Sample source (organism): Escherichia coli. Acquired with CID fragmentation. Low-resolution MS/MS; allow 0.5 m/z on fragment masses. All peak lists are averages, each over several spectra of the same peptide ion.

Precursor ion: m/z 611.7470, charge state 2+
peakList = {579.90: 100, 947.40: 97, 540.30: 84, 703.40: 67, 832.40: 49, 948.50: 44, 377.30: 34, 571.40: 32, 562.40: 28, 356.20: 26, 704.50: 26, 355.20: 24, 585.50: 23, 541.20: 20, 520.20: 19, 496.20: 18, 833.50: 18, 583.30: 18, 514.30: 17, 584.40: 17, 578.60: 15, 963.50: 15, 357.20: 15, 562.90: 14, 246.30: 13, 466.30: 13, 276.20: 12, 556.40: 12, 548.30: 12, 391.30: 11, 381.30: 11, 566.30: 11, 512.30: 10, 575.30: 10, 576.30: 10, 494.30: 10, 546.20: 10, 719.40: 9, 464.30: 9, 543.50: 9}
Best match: M(ox)QDEYYMAR - confident
Modifications: oxidation on M1
Molecular formula: C51H75N13O18S2
Monoisotopic mass: 1221.4794 Da
Explained intensity: 50%
Order taken from the database: M1-Q2, A8-R9
Peak annotations:
y2 246.30
y3 377.30
y4 540.30
y5 703.40
y6 832.40
y7 947.40
b2 276.20
b3 391.30
b4 520.20
y4 iso1 541.20
y5 iso1 704.50
y6 iso1 833.50
y7 iso1 948.50